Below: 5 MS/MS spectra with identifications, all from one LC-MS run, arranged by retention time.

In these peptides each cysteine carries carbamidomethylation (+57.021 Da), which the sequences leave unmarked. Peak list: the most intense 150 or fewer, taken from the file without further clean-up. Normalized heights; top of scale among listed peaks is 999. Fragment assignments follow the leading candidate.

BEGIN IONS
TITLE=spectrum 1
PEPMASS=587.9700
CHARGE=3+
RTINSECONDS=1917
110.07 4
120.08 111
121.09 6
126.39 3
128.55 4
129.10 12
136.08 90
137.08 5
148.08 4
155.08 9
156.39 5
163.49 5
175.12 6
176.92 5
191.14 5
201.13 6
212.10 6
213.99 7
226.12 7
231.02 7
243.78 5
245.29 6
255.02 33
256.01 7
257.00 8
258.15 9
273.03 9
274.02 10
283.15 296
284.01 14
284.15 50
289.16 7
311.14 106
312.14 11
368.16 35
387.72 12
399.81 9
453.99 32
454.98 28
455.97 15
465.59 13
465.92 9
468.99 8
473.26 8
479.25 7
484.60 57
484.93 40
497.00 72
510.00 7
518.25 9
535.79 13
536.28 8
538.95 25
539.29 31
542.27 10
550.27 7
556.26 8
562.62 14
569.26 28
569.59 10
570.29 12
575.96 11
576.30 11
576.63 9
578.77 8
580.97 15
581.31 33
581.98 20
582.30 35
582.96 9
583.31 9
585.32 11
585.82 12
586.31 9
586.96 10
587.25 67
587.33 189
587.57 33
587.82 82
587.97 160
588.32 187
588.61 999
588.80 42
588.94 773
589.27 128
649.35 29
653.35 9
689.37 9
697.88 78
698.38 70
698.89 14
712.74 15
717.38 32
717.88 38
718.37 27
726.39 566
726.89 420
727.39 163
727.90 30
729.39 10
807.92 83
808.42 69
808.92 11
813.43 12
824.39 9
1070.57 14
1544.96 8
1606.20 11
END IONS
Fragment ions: 1070.57: y9; 535.79: y9^2+; 585.32: y10^2+ +V; 649.35: y11^2+ +Q; 697.88: y12^2+ +P; 465.59: y12^3+; 726.39: y13^2+ +G; 484.60: y13^3+; 807.92: y14^2+ +Y; 538.95: y14^3+; 311.14: b2 +FY; 368.16: b3 +G; 129.10: y1-H2O; 258.15: y2-H2O; 689.37: y12-NH3^2+; 717.38: y13-H2O^2+; 717.88: y13-NH3^2+; 283.15: a2; 581.98: precursor-H2O^3+; 582.30: precursor-NH3^3+; 587.97: precursor^3+; 155.08: internal GP; 201.13: internal IS; 226.12: internal PQ; 110.07: Imm-H; 120.08: Imm-F; 136.08: Imm-Y; 121.09: Imm-F iso1; 137.08: Imm-Y iso1; 284.15: a2 iso1; 312.14: b2 iso1; 484.93: y13^3+ iso1; 698.38: y12^2+ iso1; 698.89: y12^2+ iso2; 718.37: y13-NH3^2+ iso1; 726.89: y13^2+ iso1; 727.39: y13^2+ iso2; 727.90: y13^2+ iso3; 808.42: y14^2+ iso1; 808.92: y14^2+ iso2
Matches:
1) FYGPQVNNISHTKEK (confidence 0.99)
Formula: C79H120N22O24
Mass error: +2.0 ppm
Taxon: Homo sapiens
Precursor neutral mass: 1760.888 Da

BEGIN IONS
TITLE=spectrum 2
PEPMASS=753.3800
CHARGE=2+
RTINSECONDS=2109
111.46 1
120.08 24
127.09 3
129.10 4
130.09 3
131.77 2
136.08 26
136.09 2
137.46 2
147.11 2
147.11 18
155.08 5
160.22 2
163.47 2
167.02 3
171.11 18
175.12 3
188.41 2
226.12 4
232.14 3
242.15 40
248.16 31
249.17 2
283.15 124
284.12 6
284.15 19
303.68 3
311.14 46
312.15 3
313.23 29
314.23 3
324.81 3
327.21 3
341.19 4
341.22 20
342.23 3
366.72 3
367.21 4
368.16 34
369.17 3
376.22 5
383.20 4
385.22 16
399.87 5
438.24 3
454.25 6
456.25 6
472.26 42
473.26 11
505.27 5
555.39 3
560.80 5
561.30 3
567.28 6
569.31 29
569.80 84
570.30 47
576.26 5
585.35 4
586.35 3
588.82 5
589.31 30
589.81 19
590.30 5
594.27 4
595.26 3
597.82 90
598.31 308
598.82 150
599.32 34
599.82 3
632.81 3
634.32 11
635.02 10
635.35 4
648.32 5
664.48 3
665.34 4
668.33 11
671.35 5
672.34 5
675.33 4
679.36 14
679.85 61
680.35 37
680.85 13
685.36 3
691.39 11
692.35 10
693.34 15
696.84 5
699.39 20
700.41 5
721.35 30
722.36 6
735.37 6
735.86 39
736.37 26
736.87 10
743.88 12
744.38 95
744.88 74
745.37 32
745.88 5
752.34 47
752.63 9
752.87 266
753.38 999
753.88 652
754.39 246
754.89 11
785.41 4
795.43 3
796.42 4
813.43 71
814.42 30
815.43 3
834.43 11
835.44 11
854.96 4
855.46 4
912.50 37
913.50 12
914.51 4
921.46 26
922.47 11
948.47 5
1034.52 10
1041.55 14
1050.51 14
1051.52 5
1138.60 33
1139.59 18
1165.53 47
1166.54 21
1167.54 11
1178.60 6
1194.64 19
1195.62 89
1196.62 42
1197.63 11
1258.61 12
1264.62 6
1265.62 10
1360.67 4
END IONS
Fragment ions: 147.11: y1 +K; 248.16: y2 +T; 385.22: y3 +H; 472.26: y4 +S; 699.39: y6 +NI; 813.43: y7 +N; 912.50: y8 +V; 1041.55: y9 +Q[+0.9840]; 1138.60: y10 +P; 569.80: y10^2+; 1195.62: y11 +G; 598.31: y11^2+; 679.85: y12^2+ +Y; 311.14: b2 +FY; 368.16: b3 +G; 594.27: b5 +PQ[+0.9840]; 1034.52: b9; 1258.61: b11 +SH; 129.10: y1-H2O; 130.09: y1-NH3; 367.21: y3-H2O; 454.25: y4-H2O; 795.43: y7-H2O; 560.80: y10-H2O^2+; 1178.60: y11-NH3; 589.31: y11-H2O^2+; 576.26: b5-H2O; 675.33: b6-H2O; 283.15: a2; 744.38: precursor-H2O^2+; 753.38: precursor^2+; 127.09: internal GP-CO; 155.08: internal GP; 383.20: internal GPQ[+0.9840]V; 120.08: Imm-F; 136.08: Imm-Y; 249.17: y2 iso1; 284.15: a2 iso1; 312.15: b2 iso1; 369.17: b3 iso1; 473.26: y4 iso1; 561.30: y10-H2O^2+ iso1; 570.30: y10^2+ iso1; 589.81: y11-H2O^2+ iso1; 598.82: y11^2+ iso1; 599.32: y11^2+ iso2; 599.82: y11^2+ iso3; 680.35: y12^2+ iso1; 680.85: y12^2+ iso2; 744.88: precursor-H2O^2+ iso1; 745.37: precursor-H2O^2+ iso2; 745.88: precursor-H2O^2+ iso3; 753.88: precursor^2+ iso1; 754.39: precursor^2+ iso2; 754.89: precursor^2+ iso3; 913.50: y8 iso1; 914.51: y8 iso2; 1196.62: y11 iso1; 1197.63: y11 iso2
Matches:
1) FYGPQ[+0.9840]VNNISHTK (confidence 0.99)
Formula: C68H100N18O21
Mass error: +9.6 ppm
Taxon: Homo sapiens
Precursor neutral mass: 1504.745 Da

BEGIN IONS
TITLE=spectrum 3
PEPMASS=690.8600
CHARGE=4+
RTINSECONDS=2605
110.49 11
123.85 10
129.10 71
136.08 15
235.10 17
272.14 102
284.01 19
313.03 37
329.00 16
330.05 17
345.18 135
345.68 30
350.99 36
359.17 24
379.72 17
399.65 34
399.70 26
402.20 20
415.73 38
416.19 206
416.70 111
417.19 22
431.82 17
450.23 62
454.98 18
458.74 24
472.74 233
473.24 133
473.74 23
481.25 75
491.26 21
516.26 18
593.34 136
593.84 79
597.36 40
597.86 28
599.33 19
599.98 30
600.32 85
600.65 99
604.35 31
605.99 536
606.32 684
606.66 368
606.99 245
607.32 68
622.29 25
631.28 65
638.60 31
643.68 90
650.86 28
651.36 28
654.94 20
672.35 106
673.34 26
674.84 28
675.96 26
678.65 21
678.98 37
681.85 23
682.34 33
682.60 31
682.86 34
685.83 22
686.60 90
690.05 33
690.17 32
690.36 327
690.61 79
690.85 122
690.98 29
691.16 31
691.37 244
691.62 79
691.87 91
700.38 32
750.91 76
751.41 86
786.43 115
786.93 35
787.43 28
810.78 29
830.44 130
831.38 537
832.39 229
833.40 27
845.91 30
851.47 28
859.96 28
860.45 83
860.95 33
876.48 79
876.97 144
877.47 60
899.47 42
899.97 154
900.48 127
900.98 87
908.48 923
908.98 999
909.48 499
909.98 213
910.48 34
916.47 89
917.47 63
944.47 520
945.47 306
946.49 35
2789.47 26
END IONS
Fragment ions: 491.26: y4; 604.35: y5 +I; 830.44: y7 +PE; 415.73: y7^2+; 944.47: y8 +N; 472.74: y8^2+; 593.34: y10^2+ +IK; 650.86: y11^2+ +D; 700.38: y12^2+ +V; 750.91: y13^2+ +T; 786.43: y14^2+ +A; 272.14: b2 +RD; 481.25: b9^2+; 606.32: b17^3+; 359.17: b7-NH3^2+; 831.38: b8-NH3; 416.19: b8-NH3^2+; 622.29: b12-NH3^2+; 899.97: b17-H2O^2+; 686.60: precursor-NH3^4+; 416.70: b8-NH3^2+ iso1; 473.24: y8^2+ iso1; 473.74: y8^2+ iso2; 593.84: y10^2+ iso1; 606.66: b17^3+ iso1; 606.99: b17^3+ iso2; 607.32: b17^3+ iso3; 651.36: y11^2+ iso1; 751.41: y13^2+ iso1; 786.93: y14^2+ iso1; 832.39: b8-NH3 iso1; 833.40: b8-NH3 iso2; 900.48: b17-H2O^2+ iso1; 900.98: b17-H2O^2+ iso2; 945.47: y8 iso1
Matches:
1) RDPPNGPNLPMATVDIKNPEITTNR (confidence 0.90)
Formula: C117H194N36O39S
Mass error: +3.1 ppm
Taxon: Homo sapiens
Precursor neutral mass: 2759.411 Da

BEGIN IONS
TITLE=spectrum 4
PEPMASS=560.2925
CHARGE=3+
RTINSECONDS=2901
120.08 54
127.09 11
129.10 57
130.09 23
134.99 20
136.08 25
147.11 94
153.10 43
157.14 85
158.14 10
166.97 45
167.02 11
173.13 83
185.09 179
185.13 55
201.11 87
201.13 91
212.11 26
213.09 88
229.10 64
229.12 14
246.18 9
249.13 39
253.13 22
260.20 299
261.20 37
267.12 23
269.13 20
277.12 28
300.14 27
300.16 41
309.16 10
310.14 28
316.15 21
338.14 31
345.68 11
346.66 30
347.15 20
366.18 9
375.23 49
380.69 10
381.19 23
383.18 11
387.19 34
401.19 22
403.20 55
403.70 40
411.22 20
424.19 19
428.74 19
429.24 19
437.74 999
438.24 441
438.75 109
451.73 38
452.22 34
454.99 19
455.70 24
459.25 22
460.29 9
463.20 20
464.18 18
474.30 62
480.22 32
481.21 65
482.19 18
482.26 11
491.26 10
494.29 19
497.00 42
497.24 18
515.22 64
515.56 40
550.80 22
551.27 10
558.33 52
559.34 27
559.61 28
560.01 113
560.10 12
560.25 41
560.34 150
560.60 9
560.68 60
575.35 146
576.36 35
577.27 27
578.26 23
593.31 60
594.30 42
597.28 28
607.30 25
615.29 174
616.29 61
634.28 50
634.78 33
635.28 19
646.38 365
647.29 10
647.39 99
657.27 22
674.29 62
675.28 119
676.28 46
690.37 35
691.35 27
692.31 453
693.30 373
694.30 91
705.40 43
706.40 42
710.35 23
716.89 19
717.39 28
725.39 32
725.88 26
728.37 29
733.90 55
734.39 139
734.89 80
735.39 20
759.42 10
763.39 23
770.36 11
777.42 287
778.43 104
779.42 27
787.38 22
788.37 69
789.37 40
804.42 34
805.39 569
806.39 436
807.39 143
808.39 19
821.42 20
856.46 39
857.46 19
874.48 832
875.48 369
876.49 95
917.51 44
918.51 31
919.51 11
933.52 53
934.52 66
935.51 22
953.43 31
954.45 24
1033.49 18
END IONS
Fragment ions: 147.11: y1 +K; 260.20: y2 +I; 375.23: y3 +D; 474.30: y4 +V; 575.35: y5 +T; 646.38: y6 +A; 777.42: y7 +M; 874.48: y8 +P; 437.74: y8^2+; 494.29: y9^2+ +L; 733.90: y14^2+; 213.09: b2 +DP; 310.14: b3 +P; 424.19: b4 +N; 481.21: b5 +G; 578.26: b6 +P; 692.31: b7 +N; 805.39: b8 +L; 1033.49: b10 +PM; 129.10: y1-H2O; 130.09: y1-NH3; 759.42: y7-H2O; 856.46: y8-H2O; 428.74: y8-H2O^2+; 463.20: b5-H2O; 464.18: b5-NH3; 674.29: b7-H2O; 675.28: b7-NH3; 787.38: b8-H2O; 788.37: b8-NH3; 185.09: a2; 173.13: internal TV-CO; 201.11: internal PM-CO; 201.13: internal TV; 212.11: internal PN; 229.10: internal PM; 229.12: internal DI; 269.13: internal PNG; 309.16: internal PPN; 316.15: internal TVD; 366.18: internal PPNG; 387.19: internal ATVD; 401.19: internal PMAT; 429.24: internal TVDI; 480.22: internal PNGPN; 593.31: internal PNGPNL; 615.29: internal PMATVD; 261.20: y2 iso1; 438.24: y8^2+ iso1; 438.75: y8^2+ iso2; 616.29: internal PMATVD iso1; 647.39: y6 iso1; 676.28: b7-NH3 iso1; 778.43: y7 iso1; 789.37: b8-NH3 iso1; 875.48: y8 iso1; 876.49: y8 iso2
Matches:
1) DPPNGPNLPMATVDIK (confidence 0.95)
Formula: C73H119N19O24S
Mass error: +9.6 ppm
Taxon: Homo sapiens
Precursor neutral mass: 1677.856 Da

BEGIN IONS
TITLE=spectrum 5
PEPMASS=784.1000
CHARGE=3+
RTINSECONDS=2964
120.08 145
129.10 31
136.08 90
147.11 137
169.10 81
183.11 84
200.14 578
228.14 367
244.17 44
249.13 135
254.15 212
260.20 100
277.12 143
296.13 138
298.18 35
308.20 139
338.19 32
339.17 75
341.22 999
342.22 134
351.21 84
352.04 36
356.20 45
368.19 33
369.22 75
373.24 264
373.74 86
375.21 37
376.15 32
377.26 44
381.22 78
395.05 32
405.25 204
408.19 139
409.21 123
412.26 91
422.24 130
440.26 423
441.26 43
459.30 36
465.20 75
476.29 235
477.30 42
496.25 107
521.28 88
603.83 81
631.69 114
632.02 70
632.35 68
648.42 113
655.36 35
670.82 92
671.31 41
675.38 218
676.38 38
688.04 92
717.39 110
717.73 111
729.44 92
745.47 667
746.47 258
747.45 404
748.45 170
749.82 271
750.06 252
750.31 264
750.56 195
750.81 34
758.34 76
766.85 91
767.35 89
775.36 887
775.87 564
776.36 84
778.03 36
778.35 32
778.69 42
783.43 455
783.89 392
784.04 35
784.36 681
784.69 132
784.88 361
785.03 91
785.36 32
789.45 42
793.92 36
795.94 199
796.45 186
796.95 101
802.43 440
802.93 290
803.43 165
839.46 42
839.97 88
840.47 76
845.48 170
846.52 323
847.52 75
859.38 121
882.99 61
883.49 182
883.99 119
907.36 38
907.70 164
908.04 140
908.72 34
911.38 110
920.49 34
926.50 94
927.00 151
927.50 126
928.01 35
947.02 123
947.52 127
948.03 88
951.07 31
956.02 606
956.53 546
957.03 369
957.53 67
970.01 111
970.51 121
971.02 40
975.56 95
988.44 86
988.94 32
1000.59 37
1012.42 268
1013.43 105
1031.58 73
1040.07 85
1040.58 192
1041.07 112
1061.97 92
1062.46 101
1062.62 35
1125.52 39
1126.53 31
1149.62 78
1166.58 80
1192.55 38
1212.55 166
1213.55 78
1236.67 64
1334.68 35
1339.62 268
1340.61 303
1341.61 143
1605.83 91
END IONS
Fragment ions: 147.11: y1 +K; 244.17: y2 +P; 341.22: y3 +P; 648.42: y6 +PPL; 745.47: y7 +P; 373.24: y7^2+; 846.52: y8 +T; 975.56: y9 +E; 1149.62: y11 +SS; 1236.67: y12 +S; 802.43: y16^2+; 956.02: y19^2+ +PPL; 1040.07: y21^2+ +PA; 369.22: b4; 440.26: b5 +A; 747.45: b8 +PPL; 1000.59: b11 +PGV; 1605.83: b17; 129.10: y1-H2O; 793.92: y16-NH3^2+; 947.02: y19-H2O^2+; 254.15: b3-H2O; 351.21: b4-H2O; 422.24: b5-H2O; 729.44: b8-H2O; 412.26: a5; 298.18: internal SLP; 308.20: internal PPL; 368.19: internal PGVN; 376.15: internal NSSS; 405.25: internal PPLP; 476.29: internal PAPPL; 342.22: y3 iso1; 373.74: y7^2+ iso1; 441.26: b5 iso1; 477.30: internal PAPPL iso1; 746.47: y7 iso1; 748.45: b8 iso1; 802.93: y16^2+ iso1; 847.52: y8 iso1; 947.52: y19-H2O^2+ iso1; 948.03: y19-H2O^2+ iso2; 956.53: y19^2+ iso1; 957.03: y19^2+ iso2; 957.53: y19^2+ iso3; 1040.58: y21^2+ iso1; 1041.07: y21^2+ iso2
Matches:
1) ASLPAPPLPGVNSSSETPPPLPPK (confidence 0.99)
Formula: C107H172N26O33
Mass error: +8.6 ppm
Taxon: Homo sapiens
Precursor neutral mass: 2349.278 Da

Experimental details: Sample organism: Homo sapiens. The digest was prepared with trypsin. Fragmentation = HCD.